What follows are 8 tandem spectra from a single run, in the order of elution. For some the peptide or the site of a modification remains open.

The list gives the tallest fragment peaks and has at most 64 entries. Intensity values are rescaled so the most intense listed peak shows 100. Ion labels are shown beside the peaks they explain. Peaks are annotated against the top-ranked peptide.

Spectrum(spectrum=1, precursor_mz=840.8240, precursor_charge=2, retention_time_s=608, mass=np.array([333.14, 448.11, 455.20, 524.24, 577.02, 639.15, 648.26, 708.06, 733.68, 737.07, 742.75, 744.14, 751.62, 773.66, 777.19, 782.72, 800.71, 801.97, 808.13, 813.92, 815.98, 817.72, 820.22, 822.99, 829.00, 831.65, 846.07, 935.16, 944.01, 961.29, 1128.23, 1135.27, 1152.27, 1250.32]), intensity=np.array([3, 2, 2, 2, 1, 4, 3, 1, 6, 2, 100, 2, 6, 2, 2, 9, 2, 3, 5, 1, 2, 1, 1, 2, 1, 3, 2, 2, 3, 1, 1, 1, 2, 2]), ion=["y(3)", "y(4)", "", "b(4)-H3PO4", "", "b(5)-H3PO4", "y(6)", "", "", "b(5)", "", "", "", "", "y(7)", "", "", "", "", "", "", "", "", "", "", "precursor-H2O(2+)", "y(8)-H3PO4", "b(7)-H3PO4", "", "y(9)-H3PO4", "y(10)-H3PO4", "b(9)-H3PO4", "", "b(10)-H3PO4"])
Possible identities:
1. (+229.16)-GPAS(+79.97)DS(+79.97)EAEDASR (0.99)

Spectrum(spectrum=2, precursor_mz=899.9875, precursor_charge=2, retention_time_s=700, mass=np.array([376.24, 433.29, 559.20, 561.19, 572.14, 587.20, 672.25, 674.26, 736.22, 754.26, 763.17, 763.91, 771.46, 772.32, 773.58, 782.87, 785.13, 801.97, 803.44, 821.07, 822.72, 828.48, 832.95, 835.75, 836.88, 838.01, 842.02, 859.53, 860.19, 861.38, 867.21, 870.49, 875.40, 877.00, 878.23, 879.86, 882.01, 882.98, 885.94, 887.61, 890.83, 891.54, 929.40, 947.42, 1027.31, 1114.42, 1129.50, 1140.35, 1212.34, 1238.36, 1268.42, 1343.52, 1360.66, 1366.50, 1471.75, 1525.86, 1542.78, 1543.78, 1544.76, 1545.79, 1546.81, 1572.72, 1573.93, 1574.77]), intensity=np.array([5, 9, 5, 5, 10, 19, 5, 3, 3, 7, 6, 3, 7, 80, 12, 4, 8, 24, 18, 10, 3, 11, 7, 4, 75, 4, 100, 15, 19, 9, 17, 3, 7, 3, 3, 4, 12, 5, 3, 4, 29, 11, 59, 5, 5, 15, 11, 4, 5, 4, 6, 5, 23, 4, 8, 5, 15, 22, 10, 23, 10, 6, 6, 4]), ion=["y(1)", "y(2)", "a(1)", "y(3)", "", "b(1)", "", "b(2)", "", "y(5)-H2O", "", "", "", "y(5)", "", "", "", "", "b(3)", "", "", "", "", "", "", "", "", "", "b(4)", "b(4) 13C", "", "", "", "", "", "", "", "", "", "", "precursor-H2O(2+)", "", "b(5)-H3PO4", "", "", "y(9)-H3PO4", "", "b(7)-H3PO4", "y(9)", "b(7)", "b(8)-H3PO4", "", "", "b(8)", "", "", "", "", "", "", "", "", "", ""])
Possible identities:
1. (+229.16)-K(+229.16)SEGS(+79.97)PNQGK(+229.16) (0.99)

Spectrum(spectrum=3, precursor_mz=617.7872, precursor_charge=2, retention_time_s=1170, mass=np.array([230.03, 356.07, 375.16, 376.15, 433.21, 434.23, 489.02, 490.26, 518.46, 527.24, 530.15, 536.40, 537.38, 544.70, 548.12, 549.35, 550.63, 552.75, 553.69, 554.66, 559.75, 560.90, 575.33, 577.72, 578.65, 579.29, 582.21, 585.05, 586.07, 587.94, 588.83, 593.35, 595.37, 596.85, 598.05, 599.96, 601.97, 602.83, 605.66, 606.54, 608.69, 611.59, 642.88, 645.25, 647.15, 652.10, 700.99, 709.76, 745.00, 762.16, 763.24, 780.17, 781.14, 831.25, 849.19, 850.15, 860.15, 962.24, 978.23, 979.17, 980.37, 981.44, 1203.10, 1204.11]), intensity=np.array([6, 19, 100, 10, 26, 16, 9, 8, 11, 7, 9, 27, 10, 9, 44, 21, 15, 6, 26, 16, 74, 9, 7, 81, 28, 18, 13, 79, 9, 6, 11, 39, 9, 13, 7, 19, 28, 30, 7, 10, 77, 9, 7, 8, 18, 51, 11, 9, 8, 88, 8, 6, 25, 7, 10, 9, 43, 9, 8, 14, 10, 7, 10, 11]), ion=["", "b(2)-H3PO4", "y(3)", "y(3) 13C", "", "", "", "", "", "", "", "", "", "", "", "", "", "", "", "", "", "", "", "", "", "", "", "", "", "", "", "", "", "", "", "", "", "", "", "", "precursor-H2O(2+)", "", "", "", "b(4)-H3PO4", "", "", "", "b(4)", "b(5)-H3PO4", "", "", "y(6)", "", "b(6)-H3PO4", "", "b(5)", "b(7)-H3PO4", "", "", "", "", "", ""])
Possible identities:
1. (+229.16)-GS(+79.97)YQDSLR (0.99)

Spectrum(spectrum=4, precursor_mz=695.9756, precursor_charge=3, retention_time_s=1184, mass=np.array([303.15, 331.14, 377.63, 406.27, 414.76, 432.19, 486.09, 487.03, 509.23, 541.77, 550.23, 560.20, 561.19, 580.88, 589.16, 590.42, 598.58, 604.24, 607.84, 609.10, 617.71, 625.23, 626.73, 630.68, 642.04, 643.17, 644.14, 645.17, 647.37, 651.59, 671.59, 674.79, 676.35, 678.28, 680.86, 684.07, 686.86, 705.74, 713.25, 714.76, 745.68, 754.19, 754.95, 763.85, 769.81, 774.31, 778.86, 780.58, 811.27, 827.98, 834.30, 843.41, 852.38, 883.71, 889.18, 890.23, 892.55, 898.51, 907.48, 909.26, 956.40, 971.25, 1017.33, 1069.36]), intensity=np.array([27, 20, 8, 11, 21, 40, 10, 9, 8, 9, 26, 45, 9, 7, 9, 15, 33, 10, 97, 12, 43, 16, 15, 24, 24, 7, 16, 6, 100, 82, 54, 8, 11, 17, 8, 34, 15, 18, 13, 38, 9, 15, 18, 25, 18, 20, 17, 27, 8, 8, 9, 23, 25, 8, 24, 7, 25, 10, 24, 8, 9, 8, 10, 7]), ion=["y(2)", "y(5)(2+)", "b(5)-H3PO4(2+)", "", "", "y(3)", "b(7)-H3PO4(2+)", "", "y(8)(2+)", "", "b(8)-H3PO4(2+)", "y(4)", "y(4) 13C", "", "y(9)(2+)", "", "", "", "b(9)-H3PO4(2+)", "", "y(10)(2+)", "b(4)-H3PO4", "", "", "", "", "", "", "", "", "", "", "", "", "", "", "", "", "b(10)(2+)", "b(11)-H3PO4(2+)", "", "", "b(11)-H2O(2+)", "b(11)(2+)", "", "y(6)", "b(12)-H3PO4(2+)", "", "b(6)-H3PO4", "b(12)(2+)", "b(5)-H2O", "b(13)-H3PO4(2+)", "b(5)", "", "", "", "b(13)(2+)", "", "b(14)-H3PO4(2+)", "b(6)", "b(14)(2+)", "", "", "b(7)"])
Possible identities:
1. (+229.16)-T(+79.97)PSQEGC(+57.02)QDLTQEQR (0.50)
2. (+229.16)-TPS(+79.97)QEGC(+57.02)QDLTQEQR (0.50)
The site of the modification is ambiguous.

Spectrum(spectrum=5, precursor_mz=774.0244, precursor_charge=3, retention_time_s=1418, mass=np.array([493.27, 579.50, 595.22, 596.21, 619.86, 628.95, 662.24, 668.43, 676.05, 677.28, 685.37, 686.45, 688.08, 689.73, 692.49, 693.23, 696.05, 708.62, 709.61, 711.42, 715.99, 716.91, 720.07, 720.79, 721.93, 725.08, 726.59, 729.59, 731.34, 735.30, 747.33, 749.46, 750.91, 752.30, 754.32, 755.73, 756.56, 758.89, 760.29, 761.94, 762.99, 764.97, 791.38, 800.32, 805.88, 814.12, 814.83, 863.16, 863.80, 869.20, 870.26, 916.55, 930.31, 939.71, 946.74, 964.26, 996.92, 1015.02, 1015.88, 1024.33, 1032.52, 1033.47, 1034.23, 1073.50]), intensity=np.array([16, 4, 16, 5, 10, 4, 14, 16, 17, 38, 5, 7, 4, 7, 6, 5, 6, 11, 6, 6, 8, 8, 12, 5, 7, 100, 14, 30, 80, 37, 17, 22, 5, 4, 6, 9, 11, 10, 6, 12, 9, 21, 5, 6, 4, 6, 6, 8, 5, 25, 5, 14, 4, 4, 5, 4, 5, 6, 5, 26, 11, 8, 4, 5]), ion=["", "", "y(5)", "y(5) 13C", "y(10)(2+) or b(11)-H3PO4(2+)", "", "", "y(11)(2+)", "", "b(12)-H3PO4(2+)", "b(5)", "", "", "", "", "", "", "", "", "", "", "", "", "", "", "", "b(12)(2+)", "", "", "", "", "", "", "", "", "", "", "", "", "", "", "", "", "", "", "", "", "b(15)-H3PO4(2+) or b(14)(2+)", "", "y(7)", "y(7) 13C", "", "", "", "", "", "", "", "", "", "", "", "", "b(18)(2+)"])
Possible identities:
1. (+229.16)-TGPSLSGRPSS(+79.97)DNC(+57.02)PPPER (0.65)
2. (+229.16)-TGPSLSGRPS(+79.97)SDNC(+57.02)PPPER (0.25)
3. (+229.16)-TGPSLS(+79.97)GRPSSDNC(+57.02)PPPER (0.10)
The site of the modification is ambiguous.

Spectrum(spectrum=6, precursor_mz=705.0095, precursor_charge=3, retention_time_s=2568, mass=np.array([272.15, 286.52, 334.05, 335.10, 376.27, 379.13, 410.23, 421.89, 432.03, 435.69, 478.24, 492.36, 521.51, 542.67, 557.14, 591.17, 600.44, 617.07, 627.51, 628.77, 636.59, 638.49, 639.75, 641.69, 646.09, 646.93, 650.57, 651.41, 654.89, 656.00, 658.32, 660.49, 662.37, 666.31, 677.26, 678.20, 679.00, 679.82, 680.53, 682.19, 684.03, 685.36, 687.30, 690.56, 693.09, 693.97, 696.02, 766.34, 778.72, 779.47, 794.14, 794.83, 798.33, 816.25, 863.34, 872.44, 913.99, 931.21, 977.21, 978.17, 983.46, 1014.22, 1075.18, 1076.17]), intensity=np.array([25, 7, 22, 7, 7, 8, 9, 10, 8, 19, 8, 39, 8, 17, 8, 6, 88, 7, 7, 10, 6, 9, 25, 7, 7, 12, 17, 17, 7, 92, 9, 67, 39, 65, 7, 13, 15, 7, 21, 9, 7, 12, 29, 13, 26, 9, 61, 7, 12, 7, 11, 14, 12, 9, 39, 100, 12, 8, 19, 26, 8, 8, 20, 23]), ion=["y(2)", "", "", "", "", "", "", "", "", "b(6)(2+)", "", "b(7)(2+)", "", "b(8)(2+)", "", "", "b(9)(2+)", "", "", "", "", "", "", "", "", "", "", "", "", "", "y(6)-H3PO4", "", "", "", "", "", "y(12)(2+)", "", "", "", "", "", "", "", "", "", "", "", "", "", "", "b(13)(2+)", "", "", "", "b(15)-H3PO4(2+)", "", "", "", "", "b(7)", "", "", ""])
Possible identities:
1. (+229.16)-RADANLLTDTGTESS(+79.97)PR (0.95)

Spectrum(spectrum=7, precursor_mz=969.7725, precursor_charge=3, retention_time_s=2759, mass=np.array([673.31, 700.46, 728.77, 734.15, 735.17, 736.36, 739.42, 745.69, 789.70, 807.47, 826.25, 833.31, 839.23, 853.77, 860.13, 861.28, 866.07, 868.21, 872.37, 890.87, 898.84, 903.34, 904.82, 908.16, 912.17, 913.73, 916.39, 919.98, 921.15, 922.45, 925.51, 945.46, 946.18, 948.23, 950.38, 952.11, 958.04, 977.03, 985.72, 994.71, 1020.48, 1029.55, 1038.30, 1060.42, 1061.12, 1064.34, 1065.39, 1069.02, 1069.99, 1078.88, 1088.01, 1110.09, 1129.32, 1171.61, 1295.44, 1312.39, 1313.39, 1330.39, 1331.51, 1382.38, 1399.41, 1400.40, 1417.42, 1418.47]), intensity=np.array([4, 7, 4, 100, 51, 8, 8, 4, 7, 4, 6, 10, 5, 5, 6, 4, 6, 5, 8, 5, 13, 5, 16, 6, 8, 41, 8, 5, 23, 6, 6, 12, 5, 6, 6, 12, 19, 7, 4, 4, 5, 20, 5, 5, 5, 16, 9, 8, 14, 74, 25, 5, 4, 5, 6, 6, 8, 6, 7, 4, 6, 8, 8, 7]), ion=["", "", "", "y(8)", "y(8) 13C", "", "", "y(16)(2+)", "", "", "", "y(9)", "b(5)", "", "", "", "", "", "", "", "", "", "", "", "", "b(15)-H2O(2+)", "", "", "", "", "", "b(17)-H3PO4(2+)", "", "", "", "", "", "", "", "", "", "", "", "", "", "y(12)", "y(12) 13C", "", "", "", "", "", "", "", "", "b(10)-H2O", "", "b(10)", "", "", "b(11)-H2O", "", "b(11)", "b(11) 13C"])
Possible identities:
1. (+229.16)-S(+79.97)PSEESTTTTSPESISGSVPSSGSSGR (0.45)
2. (+229.16)-SPS(+79.97)EESTTTTSPESISGSVPSSGSSGR (0.25)
3. (+229.16)-SPSEES(+79.97)TTTTSPESISGSVPSSGSSGR (0.10)
4. something unlisted (0.20)
The site of the modification is ambiguous.

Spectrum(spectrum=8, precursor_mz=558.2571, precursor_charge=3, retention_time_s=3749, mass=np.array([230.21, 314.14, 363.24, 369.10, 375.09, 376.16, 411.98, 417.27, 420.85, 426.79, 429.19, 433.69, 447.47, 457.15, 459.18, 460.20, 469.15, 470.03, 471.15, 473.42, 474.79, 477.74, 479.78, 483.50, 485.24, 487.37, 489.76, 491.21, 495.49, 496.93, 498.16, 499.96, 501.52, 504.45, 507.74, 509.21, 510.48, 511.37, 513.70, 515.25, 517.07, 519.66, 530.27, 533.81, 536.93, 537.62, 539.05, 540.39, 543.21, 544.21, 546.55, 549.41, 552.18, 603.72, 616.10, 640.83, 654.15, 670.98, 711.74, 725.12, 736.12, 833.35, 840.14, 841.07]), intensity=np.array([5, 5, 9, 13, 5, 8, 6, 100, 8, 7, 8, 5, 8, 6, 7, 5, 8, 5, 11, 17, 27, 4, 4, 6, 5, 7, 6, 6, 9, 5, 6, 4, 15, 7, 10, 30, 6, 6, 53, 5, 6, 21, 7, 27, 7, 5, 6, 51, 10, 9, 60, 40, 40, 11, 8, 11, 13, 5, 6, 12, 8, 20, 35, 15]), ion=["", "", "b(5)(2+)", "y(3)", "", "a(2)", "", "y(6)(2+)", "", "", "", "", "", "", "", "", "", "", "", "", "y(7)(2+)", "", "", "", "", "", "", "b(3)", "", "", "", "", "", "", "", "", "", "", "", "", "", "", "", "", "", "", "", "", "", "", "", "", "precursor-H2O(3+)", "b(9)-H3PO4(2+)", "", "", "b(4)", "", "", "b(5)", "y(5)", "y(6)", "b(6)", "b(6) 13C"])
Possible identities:
1. (+229.16)-SSSYADPWT(+79.97)PPR (0.98)

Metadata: The sample material stems from Mus musculus. Sample details: strain: Collaborative Cross strains (mixed in multiplex); material: liver; treatment: fasted 6 hours; extract: Fe-NTA phosphopeptide enrichment; multiplexed samples: male and female mice of 58 Collaborative Cross strains plus pooled reference. Proteins were subjected to digestion with trypsin. Dissociation method: CID. Fragment masses are of low resolution, good to about 0.5 m/z.